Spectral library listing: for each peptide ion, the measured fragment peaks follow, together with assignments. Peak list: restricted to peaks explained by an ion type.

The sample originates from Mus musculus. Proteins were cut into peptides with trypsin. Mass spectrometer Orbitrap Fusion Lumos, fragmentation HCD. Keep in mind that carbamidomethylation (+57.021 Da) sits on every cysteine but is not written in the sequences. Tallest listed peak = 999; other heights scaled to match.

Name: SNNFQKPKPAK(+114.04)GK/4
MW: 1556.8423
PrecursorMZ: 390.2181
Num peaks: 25
184.071 101 b2-H2O
185.055 92 b2-NH3
186.124 44 y2-H2O
202.082 161 b2
204.134 145 y2
226.154 400 internal KP
229.093 56 internal NN
234.124 101 internal NF-CO
262.118 37 internal NF
276.134 95 internal FQ
299.098 55 b3-NH3
307.685 287 y5^2
411.234 92 internal PAK(+114.04)
420.258 139 y7^2
446.270 220 y3
484.306 126 y8^2
517.307 187 y4
539.330 70 internal KPAK(+114.04)
539.821 157 y9-NH3^2
614.362 999 y5
621.869 150 y10^2
670.375 42 y11-NH3^2
678.891 51 y11^2
742.456 57 y6
839.513 329 y7
ID confidence: firm, 99%